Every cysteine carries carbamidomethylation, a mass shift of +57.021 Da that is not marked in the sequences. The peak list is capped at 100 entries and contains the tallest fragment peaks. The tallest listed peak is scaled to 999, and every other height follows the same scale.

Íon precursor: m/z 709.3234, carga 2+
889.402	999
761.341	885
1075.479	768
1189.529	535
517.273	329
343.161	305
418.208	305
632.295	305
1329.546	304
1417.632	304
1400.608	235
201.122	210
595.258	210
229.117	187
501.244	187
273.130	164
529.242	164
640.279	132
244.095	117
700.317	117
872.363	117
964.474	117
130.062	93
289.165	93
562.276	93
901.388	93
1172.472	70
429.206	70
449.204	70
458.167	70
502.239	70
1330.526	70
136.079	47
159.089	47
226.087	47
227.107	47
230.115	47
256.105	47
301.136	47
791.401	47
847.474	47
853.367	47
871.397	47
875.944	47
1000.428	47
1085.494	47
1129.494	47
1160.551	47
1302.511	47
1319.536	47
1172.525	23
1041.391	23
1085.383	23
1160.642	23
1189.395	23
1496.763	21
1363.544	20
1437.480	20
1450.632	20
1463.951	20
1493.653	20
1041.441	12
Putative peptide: VENWQEDVENR
Assignment confidence: 0.99
Molecular formula: C59H88N18O23
Monoisotopic mass: 1416.6270 Da
Share of listed intensity explained: 72%
Bond coverage: 8 of 10
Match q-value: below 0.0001
Neutral mass: 1416.632 Da
Labelled peaks:
a2+ 201.122
b2+ 229.117
EN internal 244.095
y2+ 289.165
b3+ 343.161
y3+ 418.208
a4+ 501.244
y4+ 517.273
b4+ 529.242
y9++ 595.258
y5+ 632.295
b5-NH3+ 640.279
p-H2O++ 700.317
y6+ 761.341
y7-H2O+ 871.397
y7-NH3+ 872.363
y7+ 889.402
b8+ 1000.428
y8+ 1075.479
b9+ 1129.494
y9+ 1189.529
p+ 1417.632

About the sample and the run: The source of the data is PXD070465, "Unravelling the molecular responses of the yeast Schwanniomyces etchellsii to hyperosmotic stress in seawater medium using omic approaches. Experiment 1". Experimental condition: organism: Schwanniomyces etchellsii; strain: CECT 11406; material: yeast cells. The protein sample was treated with trypsin for digestion. Acquired on TripleTOF 6600+.